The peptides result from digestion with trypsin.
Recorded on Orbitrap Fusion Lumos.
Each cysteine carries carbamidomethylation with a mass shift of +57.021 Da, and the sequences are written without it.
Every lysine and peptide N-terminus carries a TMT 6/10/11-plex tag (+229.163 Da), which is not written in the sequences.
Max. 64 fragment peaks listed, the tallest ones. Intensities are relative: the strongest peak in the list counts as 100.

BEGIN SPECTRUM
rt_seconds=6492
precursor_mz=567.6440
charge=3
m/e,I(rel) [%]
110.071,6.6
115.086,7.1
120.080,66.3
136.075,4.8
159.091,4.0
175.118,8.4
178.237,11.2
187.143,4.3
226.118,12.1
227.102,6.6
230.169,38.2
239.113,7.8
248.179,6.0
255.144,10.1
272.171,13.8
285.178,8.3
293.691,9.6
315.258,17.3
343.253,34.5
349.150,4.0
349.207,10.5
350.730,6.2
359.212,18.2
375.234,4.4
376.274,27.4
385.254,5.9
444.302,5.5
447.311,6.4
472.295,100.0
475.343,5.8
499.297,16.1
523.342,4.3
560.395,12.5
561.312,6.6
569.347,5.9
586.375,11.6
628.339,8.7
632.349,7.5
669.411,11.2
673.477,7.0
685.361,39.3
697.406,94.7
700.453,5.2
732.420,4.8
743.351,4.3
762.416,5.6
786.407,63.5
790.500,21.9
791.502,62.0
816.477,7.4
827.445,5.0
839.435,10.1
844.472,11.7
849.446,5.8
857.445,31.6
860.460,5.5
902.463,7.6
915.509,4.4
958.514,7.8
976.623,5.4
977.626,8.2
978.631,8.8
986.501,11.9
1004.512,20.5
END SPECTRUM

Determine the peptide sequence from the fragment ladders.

Precursor m/z 567.6440 at 3+ works out to 1699.910 Da neutral mass.

Reading the y ions from the C-terminus, with water plus a proton (19.018) as the start:
y1 175.118: +156.100 = R
y2 272.171: +97.053 = P
y3 385.254: +113.083 = L/I
y4 499.297: +114.043 = N
y5 628.339: +129.042 = E
y6 685.361: +57.022 = G
y7 786.407: +101.046 = T
y8 857.445: +71.038 = A
y9 1004.512: +147.067 = F
Whole peptide (MH+) minus the last y ion: 696.41 = a gap (residues unknown)

From the N-terminus, the b series, with one proton (1.007) as its origin:
b1 359.212: +358.205 = E with the terminal +229.16
b2 472.295: +113.083 = L/I
b3 569.347: +97.052 = P
b4 697.406: +128.059 = Q
b5 844.472: +147.066 = F
b6 915.509: +71.037 = A

The peptide ELPQFATGENLPR is the match, with a theoretical mass of 1699.910 Da. The ladders do not distinguish L from I.

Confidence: 99%
Labelled peaks: 175.118: y1, 272.171: y2, 385.254: y3, 499.297: y4, 628.339: y5, 685.361: y6, 786.407: y7, 857.445: y8, 1004.512: y9, 359.212: b1, 472.295: b2, 569.347: b3, 697.406: b4, 844.472: b5, 915.509: b6, 255.144: y2-NH3, 839.435: y8-H2O, 986.501: y9-H2O, 827.445: b5-NH3, 444.302: a2, 669.411: a4, 816.477: a5, 226.118: int PQ, 120.080: imm F, 230.169: intact tag